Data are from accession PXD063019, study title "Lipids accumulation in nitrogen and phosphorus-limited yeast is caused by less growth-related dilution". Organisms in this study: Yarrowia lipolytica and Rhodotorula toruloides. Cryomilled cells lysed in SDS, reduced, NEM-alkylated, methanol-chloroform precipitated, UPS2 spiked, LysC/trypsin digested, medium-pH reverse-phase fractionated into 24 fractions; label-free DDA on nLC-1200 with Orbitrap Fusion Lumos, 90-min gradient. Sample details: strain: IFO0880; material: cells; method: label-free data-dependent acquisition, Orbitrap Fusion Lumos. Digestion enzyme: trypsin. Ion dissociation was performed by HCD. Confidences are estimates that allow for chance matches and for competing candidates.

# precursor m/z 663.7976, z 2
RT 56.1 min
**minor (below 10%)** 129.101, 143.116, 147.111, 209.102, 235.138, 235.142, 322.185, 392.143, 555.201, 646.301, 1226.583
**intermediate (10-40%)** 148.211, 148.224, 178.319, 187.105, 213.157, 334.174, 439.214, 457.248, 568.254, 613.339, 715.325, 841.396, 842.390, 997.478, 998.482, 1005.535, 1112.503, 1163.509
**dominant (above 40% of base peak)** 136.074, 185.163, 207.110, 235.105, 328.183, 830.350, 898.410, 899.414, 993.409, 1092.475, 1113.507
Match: YAVYDFEYEK
Estimated confidence: confident, 99%
Mods: none | Chemical formula: C64H83N11O20 | Calculated mass: 1325.5816 Da | Error: -0.7 ppm | Share of listed intensity explained: 48% | Cleavages seen: 8 of 9 | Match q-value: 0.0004 | Precursor neutral mass: 1325.581 Da
Peak identities: y1 147.111, y3 439.214, y4 568.254, y5 715.325, y6 830.350, y7 993.409, y8 1092.475, y9 1163.509, b2 235.105, b3 334.174, y1-18 129.101, a2 207.110, internal DFE 392.143, internal YDFE 555.201, immonium Y 136.074